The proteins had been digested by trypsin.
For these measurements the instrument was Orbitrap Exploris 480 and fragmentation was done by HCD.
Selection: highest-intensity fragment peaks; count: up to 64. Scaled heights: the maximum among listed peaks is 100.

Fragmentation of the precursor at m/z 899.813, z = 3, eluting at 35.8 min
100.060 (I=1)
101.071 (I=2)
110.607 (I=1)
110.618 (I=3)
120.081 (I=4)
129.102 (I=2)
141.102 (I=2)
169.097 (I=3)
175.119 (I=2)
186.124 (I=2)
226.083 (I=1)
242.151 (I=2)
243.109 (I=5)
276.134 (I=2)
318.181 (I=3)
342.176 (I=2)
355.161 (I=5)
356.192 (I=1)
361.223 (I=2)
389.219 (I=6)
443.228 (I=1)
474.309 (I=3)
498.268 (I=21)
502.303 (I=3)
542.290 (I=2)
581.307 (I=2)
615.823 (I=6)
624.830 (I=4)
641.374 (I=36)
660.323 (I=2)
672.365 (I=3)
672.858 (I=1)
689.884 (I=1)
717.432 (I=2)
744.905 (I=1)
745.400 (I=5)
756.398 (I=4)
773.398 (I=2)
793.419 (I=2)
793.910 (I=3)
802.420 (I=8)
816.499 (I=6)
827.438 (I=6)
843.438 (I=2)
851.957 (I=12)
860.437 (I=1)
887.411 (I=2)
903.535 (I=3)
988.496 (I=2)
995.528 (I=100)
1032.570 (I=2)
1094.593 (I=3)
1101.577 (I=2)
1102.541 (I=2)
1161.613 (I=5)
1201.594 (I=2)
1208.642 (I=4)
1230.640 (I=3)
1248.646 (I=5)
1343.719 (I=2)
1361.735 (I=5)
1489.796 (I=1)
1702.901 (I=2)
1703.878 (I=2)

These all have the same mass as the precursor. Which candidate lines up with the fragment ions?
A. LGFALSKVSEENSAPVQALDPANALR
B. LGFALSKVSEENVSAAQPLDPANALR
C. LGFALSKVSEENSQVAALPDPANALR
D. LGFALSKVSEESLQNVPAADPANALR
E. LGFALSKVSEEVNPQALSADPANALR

Answer: D, LGFALSKVSEESLQNVPAADPANALR. The counts of b and y ions that match are 12 for A, 14 for B, 12 for C, 25 for D and 13 for E.

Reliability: very high
Peak labels: 175.119 = y1, 641.374 = y6, 756.398 = y7, 827.438 = y8, 995.528 = y10, 498.268 = y10²⁺, 1094.593 = y11, 1208.642 = y12, 318.181 = b3, 389.219 = b4, 502.303 = b5, 717.432 = b7, 816.499 = b8, 903.535 = b9, 1032.570 = b10, 1161.613 = b11, 581.307 = b11²⁺, 1248.646 = b12, 624.830 = b12²⁺, 1361.735 = b13, 1489.796 = b14, 745.400 = b14²⁺, 802.420 = b15²⁺, 1702.901 = b16, 851.957 = b16²⁺, 1230.640 = b12-H2O, 615.823 = b12-H2O²⁺, 1343.719 = b13-H2O, 672.365 = b13-H2O²⁺, 672.858 = b13-NH3²⁺, 793.419 = b15-H2O²⁺, 793.910 = b15-NH3²⁺, 843.438 = b16-NH3²⁺, 361.223 = a4, 474.309 = a5, 141.102 = int(PA-CO), 169.097 = int(PA), 242.151 = int(LQ), 243.109 = int(QN), 276.134 = int(GFA), 342.176 = int(QNV), 355.161 = int(PAAD), 356.192 = int(LQN), 443.228 = int(SLQN), 101.071 = Q immonium, 120.081 = F immonium